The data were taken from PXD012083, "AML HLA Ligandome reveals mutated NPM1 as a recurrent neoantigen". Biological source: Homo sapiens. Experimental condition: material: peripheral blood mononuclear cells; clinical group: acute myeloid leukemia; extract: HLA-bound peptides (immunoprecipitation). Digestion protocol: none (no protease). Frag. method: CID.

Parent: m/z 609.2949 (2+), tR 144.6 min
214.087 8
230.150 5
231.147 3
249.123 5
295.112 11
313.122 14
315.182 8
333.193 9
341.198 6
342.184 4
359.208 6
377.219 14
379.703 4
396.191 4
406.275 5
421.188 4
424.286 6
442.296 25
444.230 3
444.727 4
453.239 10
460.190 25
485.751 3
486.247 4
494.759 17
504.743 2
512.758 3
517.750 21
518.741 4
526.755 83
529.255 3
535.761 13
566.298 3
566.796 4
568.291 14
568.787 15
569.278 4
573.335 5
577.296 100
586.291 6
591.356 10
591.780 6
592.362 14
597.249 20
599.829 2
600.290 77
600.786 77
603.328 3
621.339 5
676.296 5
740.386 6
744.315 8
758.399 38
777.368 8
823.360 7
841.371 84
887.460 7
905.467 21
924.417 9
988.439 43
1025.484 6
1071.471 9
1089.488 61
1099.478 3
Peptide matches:
1. KTFPFHFM[Oxidation]F (99%)
Mods: oxidation on M8; Calculated monoisotopic mass: 1216.5739 Da; Precursor mass error: +1.1 ppm; Share of listed intensity explained: 78%; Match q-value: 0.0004; Protein: Guanylate cyclase soluble subunit alpha-1 (GUCY1A1, Q02108); Location: 284-292
Fragment assignments: {"313.122": "y2", "460.190": "y3", "597.249": "y4", "744.315": "y5", "841.371": "y6", "421.188": "y6++", "988.439": "y7", "1089.488": "y8", "230.150": "b2", "377.219": "b3", "621.339": "b5", "758.399": "b6", "379.703": "b6++", "905.467": "b7", "453.239": "b7++", "526.755": "b8++", "249.123": "y2-CH4SO", "295.112": "y2-H2O", "396.191": "y3-CH4SO", "777.368": "y6-CH4SO", "1025.484": "y8-CH4SO", "1071.471": "y8-H2O", "359.208": "b3-H2O", "603.328": "b5-H2O", "740.386": "b6-H2O", "887.460": "b7-H2O", "444.230": "b7-H2O++", "444.727": "b7-NH3++", "517.750": "b8-H2O++", "577.296": "precursor-CH4SO++", "600.290": "precursor-H2O++", "600.786": "precursor-NH3++", "529.255": "int. FPFH", "676.296": "int. PFHFM[Oxidation]"}